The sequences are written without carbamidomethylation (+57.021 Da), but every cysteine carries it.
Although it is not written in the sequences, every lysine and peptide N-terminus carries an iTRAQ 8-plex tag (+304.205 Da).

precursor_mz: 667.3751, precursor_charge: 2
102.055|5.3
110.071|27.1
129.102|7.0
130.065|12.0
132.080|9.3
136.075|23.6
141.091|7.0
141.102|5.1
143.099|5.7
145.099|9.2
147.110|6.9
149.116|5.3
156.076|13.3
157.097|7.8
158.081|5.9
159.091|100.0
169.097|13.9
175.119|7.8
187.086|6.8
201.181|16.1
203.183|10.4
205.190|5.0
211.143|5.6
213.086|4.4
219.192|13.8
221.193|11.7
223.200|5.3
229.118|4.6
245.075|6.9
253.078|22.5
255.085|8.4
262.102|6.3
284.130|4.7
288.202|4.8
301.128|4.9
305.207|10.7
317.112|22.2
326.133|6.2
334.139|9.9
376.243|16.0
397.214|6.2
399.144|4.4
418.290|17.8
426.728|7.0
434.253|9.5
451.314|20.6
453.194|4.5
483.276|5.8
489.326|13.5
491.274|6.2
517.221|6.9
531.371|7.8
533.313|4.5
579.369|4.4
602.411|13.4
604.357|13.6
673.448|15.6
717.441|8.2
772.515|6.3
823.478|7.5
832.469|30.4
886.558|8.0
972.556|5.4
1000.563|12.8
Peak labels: E immonium 102.055, W immonium 159.091, y2-NH3 245.075, y2 262.102, GGW internal 301.128, tag ion 305.207, b1 376.243, b2 489.326, b3 602.411, b4 673.448, b5 772.515, b7 886.558
Call: AILAVGGWNE
Reliability: fairly confident
Modified residues: only the fixed ones
Molecular formula: C54[13C]7H96N15[15N]O17
Precursor error: +0.9 ppm
Intensity explained: 29%
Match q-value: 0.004
Termini: one end was not made by the enzyme
Order not shown by the fragments: N9-E10

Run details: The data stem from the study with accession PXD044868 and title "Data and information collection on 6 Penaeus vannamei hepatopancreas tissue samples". This one is from Penaeus vannamei. The sample: material: hepatopancreas; treatment: white spot syndrome virus infection; time: 12 h post infection. The proteins were cleaved with trypsin. The spectra were recorded on Q Exactive HF.